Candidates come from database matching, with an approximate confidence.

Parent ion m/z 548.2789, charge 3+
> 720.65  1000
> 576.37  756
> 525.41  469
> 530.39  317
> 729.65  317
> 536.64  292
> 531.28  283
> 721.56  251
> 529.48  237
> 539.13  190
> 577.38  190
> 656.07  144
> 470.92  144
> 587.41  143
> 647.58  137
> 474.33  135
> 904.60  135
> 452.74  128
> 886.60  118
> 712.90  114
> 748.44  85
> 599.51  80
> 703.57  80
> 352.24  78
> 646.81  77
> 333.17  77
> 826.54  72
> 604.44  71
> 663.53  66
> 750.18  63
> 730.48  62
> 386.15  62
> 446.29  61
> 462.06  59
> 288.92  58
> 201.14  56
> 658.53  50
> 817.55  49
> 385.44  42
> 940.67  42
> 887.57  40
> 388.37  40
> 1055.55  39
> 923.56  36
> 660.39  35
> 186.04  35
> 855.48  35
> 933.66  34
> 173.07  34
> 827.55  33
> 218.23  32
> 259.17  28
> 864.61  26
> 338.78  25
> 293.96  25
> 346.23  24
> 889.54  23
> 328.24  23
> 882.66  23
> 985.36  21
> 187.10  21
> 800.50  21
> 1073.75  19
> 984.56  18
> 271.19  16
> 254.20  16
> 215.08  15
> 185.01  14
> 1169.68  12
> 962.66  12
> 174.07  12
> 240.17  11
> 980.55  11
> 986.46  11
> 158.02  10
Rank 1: NAFLSAVNSYPQFGK, 99%
PTMs: none
Monoisotopic mass: 1641.8151 Da
Precursor error: -0.1 ppm
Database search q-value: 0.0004
Assignments: 288.92: y5^2, 333.17: b3, 446.29: b4, 452.74: b9^2, 470.92: y8^2, 525.41: b10-18^2, 576.37: y5, 577.38: y5+i, 587.41: b6-17, 599.51: y11^2, 604.44: b6, 656.07: y12^2, 703.57: b7, 720.65: b13^2, 729.65: y13^2, 817.55: b8, 826.54: y7, 827.55: y7+i, 886.60: b9-18, 904.60: b9, 940.67: y8

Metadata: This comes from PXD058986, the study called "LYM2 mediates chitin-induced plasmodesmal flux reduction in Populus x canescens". The sample was obtained from Populus tremula x Populus alba. Sample conditions: strain: INRA 717-1B4; material: leaf; extract: chitin bead affinity pull-down, SDS-PAGE gel slice in-gel tryptic digest. For digestion, trypsin was used. Instrument | LTQ Orbitrap Velos. Fragment masses are of low resolution, good to about 0.5 m/z.